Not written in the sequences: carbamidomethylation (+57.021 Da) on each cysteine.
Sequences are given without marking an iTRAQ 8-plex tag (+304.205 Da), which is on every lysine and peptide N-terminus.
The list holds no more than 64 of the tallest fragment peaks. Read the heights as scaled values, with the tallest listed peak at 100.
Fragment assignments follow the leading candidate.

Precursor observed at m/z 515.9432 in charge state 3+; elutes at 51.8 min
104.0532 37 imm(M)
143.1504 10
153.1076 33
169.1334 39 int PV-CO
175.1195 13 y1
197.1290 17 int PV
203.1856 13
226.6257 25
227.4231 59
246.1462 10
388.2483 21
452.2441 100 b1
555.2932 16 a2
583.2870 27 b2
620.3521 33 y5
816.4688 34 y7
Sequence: M(+15.99)MFPVFLGQR
Certainty: probable, 95%
Runners-up: -
Mods: oxidation on M1
Monoisotopic mass: 1544.8150 Da
Backbone bonds with an ion: 5 of 9
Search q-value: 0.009
Precursor neutral mass: 1544.808 Da

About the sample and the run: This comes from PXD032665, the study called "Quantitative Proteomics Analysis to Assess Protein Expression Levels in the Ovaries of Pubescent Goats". Taxonomy: Capra hircus. Sample conditions: strain: Anhui white goat; material: ovary; itraq mix: prepubertal and pubertal ovaries. Enzyme: trypsin. Spectra were acquired on Q Exactive HF.